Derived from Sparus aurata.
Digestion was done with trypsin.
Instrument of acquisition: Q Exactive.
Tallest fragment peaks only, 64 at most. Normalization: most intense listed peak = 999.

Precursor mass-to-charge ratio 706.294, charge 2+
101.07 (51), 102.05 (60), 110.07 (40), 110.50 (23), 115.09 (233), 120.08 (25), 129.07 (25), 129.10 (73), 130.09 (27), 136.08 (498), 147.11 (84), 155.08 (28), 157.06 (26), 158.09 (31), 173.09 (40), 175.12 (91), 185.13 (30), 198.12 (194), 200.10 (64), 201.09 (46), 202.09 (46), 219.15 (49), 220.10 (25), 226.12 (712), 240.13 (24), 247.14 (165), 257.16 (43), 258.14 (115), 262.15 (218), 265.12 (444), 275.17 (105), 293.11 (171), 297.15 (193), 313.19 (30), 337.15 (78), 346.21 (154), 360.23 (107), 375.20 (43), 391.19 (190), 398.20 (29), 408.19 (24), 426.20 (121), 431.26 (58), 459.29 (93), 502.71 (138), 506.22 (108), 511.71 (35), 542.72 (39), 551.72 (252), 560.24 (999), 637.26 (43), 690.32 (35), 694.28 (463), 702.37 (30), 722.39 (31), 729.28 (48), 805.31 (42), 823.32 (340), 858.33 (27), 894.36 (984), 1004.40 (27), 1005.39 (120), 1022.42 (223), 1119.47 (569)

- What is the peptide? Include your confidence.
  YEPQAEGMDESR
Reliability: 99%

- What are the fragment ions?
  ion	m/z
y1	175.12
y2	262.15
y3	391.19
y4	506.22
y5	637.26
y6	694.28
y7	823.32
y8	894.36
y9	1022.42
y9^2+	511.71
y10	1119.47
y10^2+	560.24
b2	293.11
y1-17	158.09
y7-18	805.31
y9-18	1004.40
y9-17	1005.39
y9-18^2+	502.71
y10-17^2+	551.72
a2	265.12
int(AE-28)	173.09
int(PQ-28)	198.12
int(QA)	200.10
int(AE)	201.09
int(PQ)	226.12
int(PQA)	297.15
int(EPQA)	426.20
Q immonium	101.07
E immonium	102.05
Y immonium	136.08

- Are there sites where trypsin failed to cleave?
  None present.

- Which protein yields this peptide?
  Pyridoxal-dependent decarboxylase domain-containing protein 1 (PDXDC1, A0A671V460), residues 515 to 526.

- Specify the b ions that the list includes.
  b2.